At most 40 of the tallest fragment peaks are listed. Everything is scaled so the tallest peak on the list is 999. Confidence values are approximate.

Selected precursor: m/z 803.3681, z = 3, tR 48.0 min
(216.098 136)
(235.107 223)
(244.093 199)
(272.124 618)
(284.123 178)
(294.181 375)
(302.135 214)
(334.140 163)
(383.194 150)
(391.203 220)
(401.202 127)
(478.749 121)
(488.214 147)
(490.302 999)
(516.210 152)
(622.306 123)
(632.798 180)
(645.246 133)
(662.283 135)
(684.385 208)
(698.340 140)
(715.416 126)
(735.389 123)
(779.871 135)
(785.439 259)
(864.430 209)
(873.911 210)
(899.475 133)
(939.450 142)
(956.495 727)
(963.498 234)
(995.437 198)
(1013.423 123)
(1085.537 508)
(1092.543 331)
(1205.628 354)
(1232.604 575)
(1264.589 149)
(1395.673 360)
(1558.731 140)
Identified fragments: NT internal = 216.098, NE internal = 244.093, b_3 = 272.124, y_2 = 294.181, FEG internal = 334.140, y_9^2 = 478.749, y_4 = 490.302, b_5-NH3 = 516.210, b_6-NH3 = 645.246, b_6 = 662.283, y_6 = 684.385, y_12^2 = 698.340, y_13^2 = 779.871, y_15^2 = 873.911, y_8 = 899.475, y_9 = 956.495, b_9 = 1013.423, y_10 = 1085.537, y_11 = 1232.604, y_12 = 1395.673, y_13 = 1558.731
Match: VGDFNESTYYFEGNTGHPVFK
Reliability: 99%
Mods: none
Theoretical neutral mass: 2407.0757 Da
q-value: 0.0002
From protein: Beta-ureidopropionase (PSYICH_LOCUS9571, A0A9P0GEC2)
Likely also present: ETAVLEVEITSDTAK (2+), giving b_3 = 302.135, b_4 = 401.202, y_6 = 622.306, y_7 = 735.389, y_8 = 864.430, y_9 = 963.498, y_10 = 1092.543, y_11 = 1205.628

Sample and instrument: Sample species: Psylliodes chrysocephalus. Sample details: material: whole body, adult females (pool of 4). Proteins were digested with trypsin. Setup: Q Exactive, HCD.